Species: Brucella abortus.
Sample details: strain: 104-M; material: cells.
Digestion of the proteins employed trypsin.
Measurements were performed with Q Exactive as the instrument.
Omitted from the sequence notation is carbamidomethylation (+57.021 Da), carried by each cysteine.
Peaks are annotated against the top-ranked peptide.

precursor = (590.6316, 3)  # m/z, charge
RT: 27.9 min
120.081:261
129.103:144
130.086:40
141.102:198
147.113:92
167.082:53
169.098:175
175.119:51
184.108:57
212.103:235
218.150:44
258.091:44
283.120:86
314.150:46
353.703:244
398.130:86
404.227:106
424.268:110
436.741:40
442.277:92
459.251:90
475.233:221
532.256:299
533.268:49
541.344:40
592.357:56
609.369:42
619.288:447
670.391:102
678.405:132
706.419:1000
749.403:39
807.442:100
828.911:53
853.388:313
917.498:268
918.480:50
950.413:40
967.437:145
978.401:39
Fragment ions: 147.113 -> y1 +K | 218.150 -> y2 +A | 475.233 -> y4 +PC | 532.256 -> y5 +G | 619.288 -> y6 +S | 853.388 -> y8 +FS | 967.437 -> y9 +N | 169.098 -> b2 +PA | 424.268 -> b4 +VR | 592.357 -> b6 +PA | 353.703 -> b7++ +N | 917.498 -> b9 +PN | 459.251 -> b9++ | 129.103 -> y1-H2O | 130.086 -> y1-NH3 | 950.413 -> y9-NH3 | 141.102 -> a2 | 184.108 -> int(NP-CO) | 212.103 -> int(NP) | 258.091 -> int(PC) | 120.081 -> F immonium
Matches:
1. PAVRPANPNFSSGPCAK [very high]
Modified residues: only the fixed ones | Molecular formula: C76H120N24O23S | Mass error: +2.9 ppm | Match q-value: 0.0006 | From protein: phosphoserine transaminase (serC, Q57BJ3) | Location: 7-23 | Species: Brucella abortus | Precursor neutral mass: 1768.873 Da | Order not shown by the fragments: P1-A2, V3-R4, P5-A6, F10-S11, P14-C15